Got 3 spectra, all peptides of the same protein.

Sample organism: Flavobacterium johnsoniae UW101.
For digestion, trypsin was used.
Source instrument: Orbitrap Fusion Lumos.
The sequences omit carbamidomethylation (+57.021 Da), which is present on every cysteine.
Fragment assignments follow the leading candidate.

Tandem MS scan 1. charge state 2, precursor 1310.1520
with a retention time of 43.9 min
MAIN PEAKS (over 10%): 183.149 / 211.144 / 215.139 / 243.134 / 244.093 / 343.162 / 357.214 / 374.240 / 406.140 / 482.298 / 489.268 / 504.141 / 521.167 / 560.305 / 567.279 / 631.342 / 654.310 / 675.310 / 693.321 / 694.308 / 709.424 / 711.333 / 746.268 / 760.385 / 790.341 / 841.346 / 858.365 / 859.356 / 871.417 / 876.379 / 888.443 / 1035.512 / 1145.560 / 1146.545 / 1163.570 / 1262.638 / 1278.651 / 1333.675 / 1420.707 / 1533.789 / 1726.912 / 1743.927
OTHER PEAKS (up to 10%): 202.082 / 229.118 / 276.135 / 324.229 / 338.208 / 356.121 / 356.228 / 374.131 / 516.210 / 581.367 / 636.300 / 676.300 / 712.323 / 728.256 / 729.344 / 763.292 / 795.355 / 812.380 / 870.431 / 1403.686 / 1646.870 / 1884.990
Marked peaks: 183.149 -> internal PI-CO | 202.082 -> internal NS | 211.144 -> internal PI | 215.139 -> a(2)+ | 229.118 -> internal ID | 243.134 -> b(2)+ | 244.093 -> internal DQ | 276.135 -> internal QF | 324.229 -> internal PIL | 338.208 -> b(3)-H2O+ | 343.162 -> internal IDN | 356.228 -> y(3)-H2O+ | 357.214 -> y(3)-NH3+ | 374.131 -> internal DNSG | 374.240 -> y(3)+ | 406.140 -> internal NSGM(ox) | 482.298 -> internal PILSA | 489.268 -> y(4)+ | 560.305 -> y(5)+ | 567.279 -> b(5)-H2O+ | 581.367 -> internal PILSAV | 631.342 -> y(6)+ | 654.310 -> b(6)-H2O+ | 711.333 -> b(7)-H2O+ | 729.344 -> b(7)+ | 760.385 -> y(7)+ | 812.380 -> b(8)-CH4SO+ | 858.365 -> b(8)-H2O+ | 859.356 -> b(8)-NH3+ | 870.431 -> y(8)-H2O+ | 871.417 -> y(8)-NH3+ | 876.379 -> b(8)+ | 888.443 -> y(8)+ | 1035.512 -> y(9)+ | 1145.560 -> y(10)-H2O+ | 1146.545 -> y(10)-NH3+ | 1163.570 -> y(10)+ | 1262.638 -> y(11)+ | 1333.675 -> y(12)+ | 1403.686 -> y(13)-NH3+ | 1420.707 -> y(13)+ | 1533.789 -> y(14)+ | 1646.870 -> y(15)+ | 1726.912 -> y(16)-NH3+ | 1743.927 -> y(16)+
Peptide candidates:
- ELIDNSGM(ox)PILSAVQFQEAADQVK | 99%

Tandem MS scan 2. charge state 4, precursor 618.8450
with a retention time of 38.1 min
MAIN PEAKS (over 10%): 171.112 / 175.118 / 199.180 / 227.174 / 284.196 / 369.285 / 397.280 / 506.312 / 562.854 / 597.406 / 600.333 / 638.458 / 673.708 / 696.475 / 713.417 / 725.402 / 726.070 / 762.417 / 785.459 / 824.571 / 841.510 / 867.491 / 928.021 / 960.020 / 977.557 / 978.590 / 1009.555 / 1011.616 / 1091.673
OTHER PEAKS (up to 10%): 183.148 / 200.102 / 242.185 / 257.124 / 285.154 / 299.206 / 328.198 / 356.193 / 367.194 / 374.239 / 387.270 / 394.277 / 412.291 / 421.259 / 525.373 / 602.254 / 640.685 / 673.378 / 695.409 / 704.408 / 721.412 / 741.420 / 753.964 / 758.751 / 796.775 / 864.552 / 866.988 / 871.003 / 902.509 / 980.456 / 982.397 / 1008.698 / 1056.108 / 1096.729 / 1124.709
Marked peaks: 171.112 -> b(2)+ | 175.118 -> y(1)+ | 257.124 -> internal AQG | 285.154 -> internal QGV | 299.206 -> y(5)++ | 328.198 -> a(4)+ | 356.193 -> b(4)+ | 387.270 -> y(3)+ | 412.291 -> internal AIKV | 597.406 -> y(5)+ | 673.378 -> y(18)+++ | 673.708 -> y(18)+++ M+1 | 696.475 -> y(6)+ | 721.412 -> y(13)++ | 725.402 -> y(20)+++ | 785.459 -> y(14)++ | 824.571 -> y(7)+ | 866.988 -> y(15)++ | 867.491 -> y(15)++ M+1 | 902.509 -> y(16)++ | 928.021 -> y(17)-CH4SO++ | 960.020 -> y(17)++ | 977.557 -> y(18)-CH4SO++ | 1008.698 -> y(9)+ | 1009.555 -> y(18)++
Peptide candidates:
- VAQGVVDAYKNM(ox)GDAIKVPIIVR | 99%

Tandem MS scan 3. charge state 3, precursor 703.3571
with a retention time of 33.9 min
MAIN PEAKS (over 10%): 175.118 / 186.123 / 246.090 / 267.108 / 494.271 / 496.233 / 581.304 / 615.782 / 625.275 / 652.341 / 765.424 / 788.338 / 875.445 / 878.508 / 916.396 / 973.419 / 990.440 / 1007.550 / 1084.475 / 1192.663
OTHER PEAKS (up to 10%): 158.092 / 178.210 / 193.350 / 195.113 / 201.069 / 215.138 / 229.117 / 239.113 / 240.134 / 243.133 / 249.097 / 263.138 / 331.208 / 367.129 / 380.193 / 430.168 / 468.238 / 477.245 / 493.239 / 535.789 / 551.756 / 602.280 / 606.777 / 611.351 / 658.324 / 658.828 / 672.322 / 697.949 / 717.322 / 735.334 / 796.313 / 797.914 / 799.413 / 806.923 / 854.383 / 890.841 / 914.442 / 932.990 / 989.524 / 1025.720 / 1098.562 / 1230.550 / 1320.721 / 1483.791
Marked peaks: 158.092 -> y(1)-NH3+ | 175.118 -> y(1)+ | 186.123 -> internal GK | 215.138 -> internal EI-CO | 239.113 -> internal HE-CO | 243.133 -> internal EI | 246.090 -> b(2)+ | 249.097 -> internal HE-H2O | 267.108 -> internal HE | 331.208 -> y(3)+ | 380.193 -> internal IHE | 430.168 -> internal HEY | 468.238 -> a(4)+ | 477.245 -> y(4)-NH3+ | 494.271 -> y(4)+ | 496.233 -> b(4)+ | 581.304 -> y(5)+ | 606.777 -> b(10)-H2O++ | 615.782 -> b(10)++ | 625.275 -> b(5)+ | 652.341 -> y(6)+ | 672.322 -> b(11)++ | 765.424 -> y(7)+ | 788.338 -> b(6)+ | 797.914 -> y(14)-H2O++ | 806.923 -> y(14)++ | 875.445 -> y(15)++ | 878.508 -> y(8)+ | 916.396 -> b(7)+ | 973.419 -> b(8)+ | 1007.550 -> y(9)+ | 1192.663 -> y(11)+ | 1230.550 -> b(10)+ | 1320.721 -> y(12)+ | 1483.791 -> y(13)+
Peptide candidates:
- MNIHEYQGKEILASYGVR | 99%

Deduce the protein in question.
Succinate--CoA ligase [ADP-forming] subunit beta (sucC, A5FHX8).

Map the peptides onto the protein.
MNIHEYQGKEILASYGVR (1-18), VAQGVVDAYKNMGDAIKVPIIVR (337-359), ELIDNSGMPILSAVQFQEAADQVK (370-393).

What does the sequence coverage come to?
Out of 397 residues, 65; that is 16%.